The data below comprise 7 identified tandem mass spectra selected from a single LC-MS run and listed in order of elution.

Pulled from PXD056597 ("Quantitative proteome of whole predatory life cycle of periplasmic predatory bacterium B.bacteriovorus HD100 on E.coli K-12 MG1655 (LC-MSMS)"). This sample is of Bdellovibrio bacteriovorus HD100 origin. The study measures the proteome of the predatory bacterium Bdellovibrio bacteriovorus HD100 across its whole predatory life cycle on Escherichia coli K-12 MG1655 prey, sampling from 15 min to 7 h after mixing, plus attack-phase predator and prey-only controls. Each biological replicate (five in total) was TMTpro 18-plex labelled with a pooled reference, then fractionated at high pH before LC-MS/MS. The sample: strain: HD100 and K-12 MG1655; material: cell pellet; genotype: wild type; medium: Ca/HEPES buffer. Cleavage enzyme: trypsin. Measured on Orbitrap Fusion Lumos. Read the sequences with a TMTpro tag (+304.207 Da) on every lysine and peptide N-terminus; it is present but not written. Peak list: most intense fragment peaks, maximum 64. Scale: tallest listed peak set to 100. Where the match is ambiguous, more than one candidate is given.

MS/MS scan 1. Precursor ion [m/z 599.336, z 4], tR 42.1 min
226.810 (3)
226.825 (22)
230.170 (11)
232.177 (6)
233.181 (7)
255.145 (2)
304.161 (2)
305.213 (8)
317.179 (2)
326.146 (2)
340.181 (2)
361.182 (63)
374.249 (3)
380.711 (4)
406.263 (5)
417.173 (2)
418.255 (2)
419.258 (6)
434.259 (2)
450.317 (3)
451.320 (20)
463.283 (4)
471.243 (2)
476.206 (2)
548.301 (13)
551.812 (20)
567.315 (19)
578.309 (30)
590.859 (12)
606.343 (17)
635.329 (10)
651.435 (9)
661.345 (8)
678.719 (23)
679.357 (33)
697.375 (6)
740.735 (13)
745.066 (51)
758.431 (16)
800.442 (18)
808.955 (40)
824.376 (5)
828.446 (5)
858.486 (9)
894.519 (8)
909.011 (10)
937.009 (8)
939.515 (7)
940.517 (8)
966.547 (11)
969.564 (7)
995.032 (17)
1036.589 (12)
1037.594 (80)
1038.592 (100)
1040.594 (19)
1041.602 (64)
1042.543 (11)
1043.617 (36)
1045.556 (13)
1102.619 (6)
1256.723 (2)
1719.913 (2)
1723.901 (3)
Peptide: TGDTVTGTVRPPKDGER
Estimated confidence: near certain
Alternative assignments: none close
Chemical formula: C89[13C]14H174N26[15N]4O34
Neutral mass: 2393.315 Da
Marked peaks:
226.810 (3) unassigned
226.825 (22) unassigned
230.170 (11) unassigned
232.177 (6) unassigned
233.181 (7) unassigned
255.145 (2) unassigned
304.161 (2) y2
305.213 (8) whole tag
317.179 (2) unassigned
326.146 (2) unassigned
340.181 (2) unassigned
361.182 (63) y3
374.249 (3) unassigned
380.711 (4) unassigned
406.263 (5) b1
417.173 (2) unassigned
418.255 (2) unassigned
419.258 (6) unassigned
434.259 (2) unassigned
450.317 (3) unassigned
451.320 (20) unassigned
463.283 (4) b2
471.243 (2) unassigned
476.206 (2) y4
548.301 (13) unassigned
551.812 (20) y7(2+)
567.315 (19) unassigned
578.309 (30) b3
590.859 (12) unassigned
606.343 (17) y14(3+)
635.329 (10) unassigned
651.435 (9) unassigned
661.345 (8) b4-18
678.719 (23) b14(3+)
679.357 (33) b4
697.375 (6) unassigned
740.735 (13) b16(3+)
745.066 (51) unassigned
758.431 (16) y11(2+)
800.442 (18) y12-17(2+)
808.955 (40) y12(2+)
824.376 (5) unassigned
828.446 (5) unassigned
858.486 (9) y13(2+)
894.519 (8) unassigned
909.011 (10) y14(2+)
937.009 (8) unassigned
939.515 (7) unassigned
940.517 (8) unassigned
966.547 (11) unassigned
969.564 (7) unassigned
995.032 (17) y16(2+)
1036.589 (12) unassigned
1037.594 (80) unassigned
1038.592 (100) unassigned
1040.594 (19) unassigned
1041.602 (64) unassigned
1042.543 (11) unassigned
1043.617 (36) unassigned
1045.556 (13) unassigned
1102.619 (6) y7
1256.723 (2) unassigned
1719.913 (2) unassigned
1723.901 (3) unassigned

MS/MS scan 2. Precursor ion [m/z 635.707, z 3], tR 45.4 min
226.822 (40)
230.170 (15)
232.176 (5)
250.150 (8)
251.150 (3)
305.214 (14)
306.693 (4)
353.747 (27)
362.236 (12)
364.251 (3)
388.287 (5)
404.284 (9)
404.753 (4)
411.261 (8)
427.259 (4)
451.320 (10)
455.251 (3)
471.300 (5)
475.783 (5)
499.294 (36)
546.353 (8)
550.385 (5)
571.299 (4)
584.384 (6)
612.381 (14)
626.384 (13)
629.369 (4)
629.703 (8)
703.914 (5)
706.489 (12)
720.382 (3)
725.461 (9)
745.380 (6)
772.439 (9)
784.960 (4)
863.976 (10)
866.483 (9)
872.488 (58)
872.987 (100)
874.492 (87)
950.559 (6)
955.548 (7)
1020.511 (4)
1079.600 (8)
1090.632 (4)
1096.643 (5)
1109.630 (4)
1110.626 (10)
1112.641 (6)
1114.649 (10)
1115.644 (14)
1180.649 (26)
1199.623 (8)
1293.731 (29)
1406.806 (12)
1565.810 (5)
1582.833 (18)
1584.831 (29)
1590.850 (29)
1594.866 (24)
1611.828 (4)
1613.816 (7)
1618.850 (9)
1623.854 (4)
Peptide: GHILTEEDKVR
Estimated confidence: near certain
Alternative assignments: none close
Chemical formula: C71[13C]14H143N19[15N]4O25
Neutral mass: 1904.099 Da
Marked peaks:
226.822 (40) unassigned
230.170 (15) unassigned
232.176 (5) unassigned
250.150 (8) b2(2+)
251.150 (3) unassigned
305.214 (14) whole tag
306.693 (4) b3(2+)
353.747 (27) y3(2+)
362.236 (12) b1
364.251 (3) unassigned
388.287 (5) unassigned
404.284 (9) unassigned
404.753 (4) b5-18(2+)
411.261 (8) y4(2+)
427.259 (4) unassigned
451.320 (10) unassigned
455.251 (3) unassigned
471.300 (5) a2
475.783 (5) y5(2+)
499.294 (36) b2
546.353 (8) unassigned
550.385 (5) unassigned
571.299 (4) unassigned
584.384 (6) a3
612.381 (14) b3
626.384 (13) unassigned
629.369 (4) unassigned
629.703 (8) p-18(3+)
703.914 (5) y9(2+)
706.489 (12) y3
720.382 (3) unassigned
725.461 (9) b4
745.380 (6) unassigned
772.439 (9) y10(2+)
784.960 (4) unassigned
863.976 (10) unassigned
866.483 (9) unassigned
872.488 (58) unassigned
872.987 (100) unassigned
874.492 (87) unassigned
950.559 (6) y5
955.548 (7) b6
1020.511 (4) unassigned
1079.600 (8) y6
1090.632 (4) unassigned
1096.643 (5) unassigned
1109.630 (4) unassigned
1110.626 (10) unassigned
1112.641 (6) unassigned
1114.649 (10) unassigned
1115.644 (14) unassigned
1180.649 (26) y7
1199.623 (8) b8
1293.731 (29) y8
1406.806 (12) y9
1565.810 (5) unassigned
1582.833 (18) unassigned
1584.831 (29) unassigned
1590.850 (29) unassigned
1594.866 (24) unassigned
1611.828 (4) unassigned
1613.816 (7) unassigned
1618.850 (9) unassigned
1623.854 (4) unassigned

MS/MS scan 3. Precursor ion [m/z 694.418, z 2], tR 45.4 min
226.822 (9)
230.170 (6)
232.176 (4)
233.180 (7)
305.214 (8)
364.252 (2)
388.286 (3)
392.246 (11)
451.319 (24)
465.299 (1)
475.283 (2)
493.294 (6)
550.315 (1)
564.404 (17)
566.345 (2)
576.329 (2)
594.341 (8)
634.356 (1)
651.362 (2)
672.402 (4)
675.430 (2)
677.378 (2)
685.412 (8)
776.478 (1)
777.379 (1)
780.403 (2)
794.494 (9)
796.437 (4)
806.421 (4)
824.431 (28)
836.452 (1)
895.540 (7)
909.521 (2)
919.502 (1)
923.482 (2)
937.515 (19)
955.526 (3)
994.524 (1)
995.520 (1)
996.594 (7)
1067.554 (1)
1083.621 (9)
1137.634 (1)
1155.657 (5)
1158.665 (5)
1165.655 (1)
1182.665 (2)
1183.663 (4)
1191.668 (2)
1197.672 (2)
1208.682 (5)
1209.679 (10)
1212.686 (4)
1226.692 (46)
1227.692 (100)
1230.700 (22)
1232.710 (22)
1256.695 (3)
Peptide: STTTELK
Estimated confidence: near certain
Alternative assignments: none close
Chemical formula: C48[13C]14H108N10[15N]4O20
Neutral mass: 1386.821 Da
Marked peaks:
226.822 (9) unassigned
230.170 (6) unassigned
232.176 (4) unassigned
233.180 (7) unassigned
305.214 (8) whole tag
364.252 (2) a1
388.286 (3) unassigned
392.246 (11) b1
451.319 (24) y1
465.299 (1) a2
475.283 (2) b2-18
493.294 (6) b2
550.315 (1) unassigned
564.404 (17) y2
566.345 (2) a3
576.329 (2) b3-18
594.341 (8) b3
634.356 (1) unassigned
651.362 (2) unassigned
672.402 (4) unassigned
675.430 (2) y3-18
677.378 (2) b4-18
685.412 (8) p-18(2+)
776.478 (1) y4-18
777.379 (1) unassigned
780.403 (2) unassigned
794.494 (9) y4
796.437 (4) a5
806.421 (4) b5-18
824.431 (28) b5
836.452 (1) unassigned
895.540 (7) y5
909.521 (2) a6
919.502 (1) b6-18
923.482 (2) unassigned
937.515 (19) b6
955.526 (3) unassigned
994.524 (1) unassigned
995.520 (1) unassigned
996.594 (7) y6
1067.554 (1) unassigned
1083.621 (9) unassigned
1137.634 (1) unassigned
1155.657 (5) unassigned
1158.665 (5) unassigned
1165.655 (1) unassigned
1182.665 (2) unassigned
1183.663 (4) unassigned
1191.668 (2) unassigned
1197.672 (2) unassigned
1208.682 (5) unassigned
1209.679 (10) unassigned
1212.686 (4) unassigned
1226.692 (46) unassigned
1227.692 (100) unassigned
1230.700 (22) unassigned
1232.710 (22) unassigned
1256.695 (3) unassigned

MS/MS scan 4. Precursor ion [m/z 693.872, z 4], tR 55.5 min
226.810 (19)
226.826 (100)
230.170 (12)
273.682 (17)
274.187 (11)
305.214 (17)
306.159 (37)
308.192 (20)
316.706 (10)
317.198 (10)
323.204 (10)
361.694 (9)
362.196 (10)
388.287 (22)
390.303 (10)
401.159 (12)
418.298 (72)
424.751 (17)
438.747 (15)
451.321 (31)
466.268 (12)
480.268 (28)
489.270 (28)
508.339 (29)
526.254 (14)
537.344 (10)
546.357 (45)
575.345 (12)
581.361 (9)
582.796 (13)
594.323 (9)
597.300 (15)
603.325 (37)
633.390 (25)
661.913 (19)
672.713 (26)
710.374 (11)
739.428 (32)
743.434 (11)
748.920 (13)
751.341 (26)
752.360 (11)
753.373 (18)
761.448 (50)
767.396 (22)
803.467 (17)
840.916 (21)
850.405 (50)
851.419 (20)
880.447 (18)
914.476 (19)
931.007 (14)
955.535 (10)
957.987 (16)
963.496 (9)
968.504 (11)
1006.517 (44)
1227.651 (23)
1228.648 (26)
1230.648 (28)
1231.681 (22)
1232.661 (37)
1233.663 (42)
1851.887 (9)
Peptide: IQSQPSSEDKTIVTQTDMR
Estimated confidence: near certain
Alternative assignments: none close
Chemical formula: C104[13C]14H200N28[15N]4O41S
Neutral mass: 2771.459 Da
Marked peaks:
226.810 (19) unassigned
226.826 (100) unassigned
230.170 (12) unassigned
273.682 (17) unassigned
274.187 (11) unassigned
305.214 (17) whole tag
306.159 (37) y2
308.192 (20) unassigned
316.706 (10) unassigned
317.198 (10) unassigned
323.204 (10) unassigned
361.694 (9) unassigned
362.196 (10) unassigned
388.287 (22) unassigned
390.303 (10) a1
401.159 (12) unassigned
418.298 (72) b1
424.751 (17) unassigned
438.747 (15) unassigned
451.321 (31) unassigned
466.268 (12) unassigned
480.268 (28) unassigned
489.270 (28) unassigned
508.339 (29) unassigned
526.254 (14) unassigned
537.344 (10) unassigned
546.357 (45) b2
575.345 (12) unassigned
581.361 (9) unassigned
582.796 (13) unassigned
594.323 (9) unassigned
597.300 (15) unassigned
603.325 (37) unassigned
633.390 (25) b3
661.913 (19) unassigned
672.713 (26) unassigned
710.374 (11) unassigned
739.428 (32) unassigned
743.434 (11) b4-18
748.920 (13) y10(2+)
751.341 (26) y6
752.360 (11) unassigned
753.373 (18) unassigned
761.448 (50) b4
767.396 (22) unassigned
803.467 (17) unassigned
840.916 (21) unassigned
850.405 (50) y7
851.419 (20) unassigned
880.447 (18) unassigned
914.476 (19) y13(2+)
931.007 (14) unassigned
955.535 (10) unassigned
957.987 (16) y14(2+)
963.496 (9) y8
968.504 (11) unassigned
1006.517 (44) y15(2+)
1227.651 (23) unassigned
1228.648 (26) unassigned
1230.648 (28) unassigned
1231.681 (22) unassigned
1232.661 (37) unassigned
1233.663 (42) unassigned
1851.887 (9) unassigned

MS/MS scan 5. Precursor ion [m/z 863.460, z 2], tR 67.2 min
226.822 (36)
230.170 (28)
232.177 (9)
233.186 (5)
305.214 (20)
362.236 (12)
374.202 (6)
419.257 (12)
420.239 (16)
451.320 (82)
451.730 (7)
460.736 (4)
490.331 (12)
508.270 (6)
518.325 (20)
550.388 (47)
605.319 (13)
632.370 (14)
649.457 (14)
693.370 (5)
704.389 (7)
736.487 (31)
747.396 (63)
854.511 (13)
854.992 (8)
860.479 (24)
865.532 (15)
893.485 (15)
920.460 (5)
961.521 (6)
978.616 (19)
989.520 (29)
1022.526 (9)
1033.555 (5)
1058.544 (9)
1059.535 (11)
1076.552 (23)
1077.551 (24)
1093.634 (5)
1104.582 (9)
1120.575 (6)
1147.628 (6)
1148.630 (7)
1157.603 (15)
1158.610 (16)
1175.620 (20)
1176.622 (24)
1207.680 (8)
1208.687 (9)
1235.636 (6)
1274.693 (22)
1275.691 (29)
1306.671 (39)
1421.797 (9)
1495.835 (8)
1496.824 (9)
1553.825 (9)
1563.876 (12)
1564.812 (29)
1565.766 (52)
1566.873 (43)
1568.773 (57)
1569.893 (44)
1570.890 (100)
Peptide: DANVESLAFATGAR
Estimated confidence: very likely
Alternative assignments: none close
Chemical formula: C68[13C]7H121N19[15N]2O25
Neutral mass: 1724.905 Da
Marked peaks:
226.822 (36) unassigned
230.170 (28) unassigned
232.177 (9) unassigned
233.186 (5) unassigned
305.214 (20) whole tag
362.236 (12) unassigned
374.202 (6) unassigned
419.257 (12) unassigned
420.239 (16) b1
451.320 (82) unassigned
451.730 (7) unassigned
460.736 (4) unassigned
490.331 (12) unassigned
508.270 (6) unassigned
518.325 (20) unassigned
550.388 (47) unassigned
605.319 (13) b3
632.370 (14) unassigned
649.457 (14) unassigned
693.370 (5) y7
704.389 (7) b4
736.487 (31) unassigned
747.396 (63) unassigned
854.511 (13) unassigned
854.992 (8) unassigned
860.479 (24) unassigned
865.532 (15) unassigned
893.485 (15) y9
920.460 (5) b6
961.521 (6) unassigned
978.616 (19) unassigned
989.520 (29) unassigned
1022.526 (9) y10
1033.555 (5) b7
1058.544 (9) unassigned
1059.535 (11) unassigned
1076.552 (23) unassigned
1077.551 (24) unassigned
1093.634 (5) unassigned
1104.582 (9) b8
1120.575 (6) unassigned
1147.628 (6) unassigned
1148.630 (7) unassigned
1157.603 (15) unassigned
1158.610 (16) unassigned
1175.620 (20) unassigned
1176.622 (24) unassigned
1207.680 (8) unassigned
1208.687 (9) unassigned
1235.636 (6) y12
1274.693 (22) unassigned
1275.691 (29) unassigned
1306.671 (39) y13
1421.797 (9) unassigned
1495.835 (8) unassigned
1496.824 (9) unassigned
1553.825 (9) unassigned
1563.876 (12) unassigned
1564.812 (29) unassigned
1565.766 (52) unassigned
1566.873 (43) unassigned
1568.773 (57) unassigned
1569.893 (44) unassigned
1570.890 (100) unassigned
Apparently also in the isolation window: GGVNDLESVVK (2+), giving b2 419.257, y1 451.320, b3 518.325, y2 550.388, b4 632.370, y3 649.457, y4 736.487, b5 747.396, b6 860.479, y5 865.532, y6 978.616, b7 989.520, b8 1076.552, y7 1093.634, b9 1175.620, y8 1207.680, b10 1274.693

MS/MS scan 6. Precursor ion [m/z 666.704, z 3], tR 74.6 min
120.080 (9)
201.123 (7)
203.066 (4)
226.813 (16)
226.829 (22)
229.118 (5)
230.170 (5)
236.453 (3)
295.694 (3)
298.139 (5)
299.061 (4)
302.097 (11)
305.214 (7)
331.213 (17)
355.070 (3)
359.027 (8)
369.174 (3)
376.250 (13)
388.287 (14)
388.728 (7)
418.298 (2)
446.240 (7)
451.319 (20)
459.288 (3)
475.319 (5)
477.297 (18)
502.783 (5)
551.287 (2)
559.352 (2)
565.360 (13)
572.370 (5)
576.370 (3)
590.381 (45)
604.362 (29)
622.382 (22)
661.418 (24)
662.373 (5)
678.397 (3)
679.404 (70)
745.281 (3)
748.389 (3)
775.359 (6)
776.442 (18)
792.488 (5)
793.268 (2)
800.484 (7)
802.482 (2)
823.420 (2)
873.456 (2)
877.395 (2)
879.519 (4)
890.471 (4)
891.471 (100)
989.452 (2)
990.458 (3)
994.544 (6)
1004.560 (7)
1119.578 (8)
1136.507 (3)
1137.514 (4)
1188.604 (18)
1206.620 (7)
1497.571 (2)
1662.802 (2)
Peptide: ATLADDIDSLGGNK
Estimated confidence: near certain
Alternative assignments: none close
Chemical formula: C73[13C]14H146N18[15N]4O30
Neutral mass: 1997.090 Da
Marked peaks:
120.080 (9) unassigned
201.123 (7) int(SL)
203.066 (4) int(DS)
226.813 (16) unassigned
226.829 (22) unassigned
229.118 (5) int(DI)
230.170 (5) unassigned
236.453 (3) unassigned
295.694 (3) unassigned
298.139 (5) unassigned
299.061 (4) unassigned
302.097 (11) int(ADD)
305.214 (7) whole tag
331.213 (17) unassigned
355.070 (3) unassigned
359.027 (8) unassigned
369.174 (3) unassigned
376.250 (13) b1
388.287 (14) unassigned
388.728 (7) unassigned
418.298 (2) unassigned
446.240 (7) unassigned
451.319 (20) y1
459.288 (3) b2-18
475.319 (5) unassigned
477.297 (18) b2
502.783 (5) unassigned
551.287 (2) unassigned
559.352 (2) unassigned
565.360 (13) y2
572.370 (5) b3-18
576.370 (3) unassigned
590.381 (45) b3
604.362 (29) unassigned
622.382 (22) y3
661.418 (24) b4
662.373 (5) y4-17
678.397 (3) unassigned
679.404 (70) y4
745.281 (3) unassigned
748.389 (3) unassigned
775.359 (6) unassigned
776.442 (18) b5
792.488 (5) y5
793.268 (2) unassigned
800.484 (7) unassigned
802.482 (2) unassigned
823.420 (2) unassigned
873.456 (2) b6-18
877.395 (2) unassigned
879.519 (4) y6
890.471 (4) unassigned
891.471 (100) b6
989.452 (2) unassigned
990.458 (3) unassigned
994.544 (6) y7
1004.560 (7) b7
1119.578 (8) b8
1136.507 (3) unassigned
1137.514 (4) unassigned
1188.604 (18) b9-18
1206.620 (7) b9
1497.571 (2) unassigned
1662.802 (2) unassigned

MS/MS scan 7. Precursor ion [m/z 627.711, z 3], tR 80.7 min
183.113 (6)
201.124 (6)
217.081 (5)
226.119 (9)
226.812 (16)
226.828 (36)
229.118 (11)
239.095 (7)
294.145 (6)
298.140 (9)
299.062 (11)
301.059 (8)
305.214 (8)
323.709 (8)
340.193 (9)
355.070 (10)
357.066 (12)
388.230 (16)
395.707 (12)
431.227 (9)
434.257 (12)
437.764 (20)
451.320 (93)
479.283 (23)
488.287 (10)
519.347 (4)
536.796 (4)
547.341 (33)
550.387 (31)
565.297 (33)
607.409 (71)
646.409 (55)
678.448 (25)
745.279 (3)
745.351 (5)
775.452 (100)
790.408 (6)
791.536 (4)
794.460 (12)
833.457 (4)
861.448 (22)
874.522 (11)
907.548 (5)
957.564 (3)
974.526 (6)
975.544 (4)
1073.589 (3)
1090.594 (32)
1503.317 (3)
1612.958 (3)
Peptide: EIVEVTDLAGVK
Estimated confidence: near certain
Alternative assignments: none close
Chemical formula: C72[13C]14H147N15[15N]4O26
Neutral mass: 1880.111 Da
Marked peaks:
183.113 (6) int(VT-18)
201.124 (6) int(VT)
217.081 (5) int(TD)
226.119 (9) unassigned
226.812 (16) unassigned
226.828 (36) unassigned
229.118 (11) int(VE)
239.095 (7) unassigned
294.145 (6) unassigned
298.140 (9) unassigned
299.062 (11) unassigned
301.059 (8) unassigned
305.214 (8) whole tag
323.709 (8) unassigned
340.193 (9) unassigned
355.070 (10) unassigned
357.066 (12) unassigned
388.230 (16) unassigned
395.707 (12) unassigned
431.227 (9) unassigned
434.257 (12) b1
437.764 (20) unassigned
451.320 (93) y1
479.283 (23) unassigned
488.287 (10) unassigned
519.347 (4) a2
536.796 (4) unassigned
547.341 (33) b2
550.387 (31) y2
565.297 (33) unassigned
607.409 (71) y3
646.409 (55) b3
678.448 (25) y4
745.279 (3) unassigned
745.351 (5) unassigned
775.452 (100) b4
790.408 (6) unassigned
791.536 (4) y5
794.460 (12) unassigned
833.457 (4) unassigned
861.448 (22) unassigned
874.522 (11) b5
907.548 (5) unassigned
957.564 (3) b6-18
974.526 (6) unassigned
975.544 (4) unassigned
1073.589 (3) unassigned
1090.594 (32) b7
1503.317 (3) unassigned
1612.958 (3) unassigned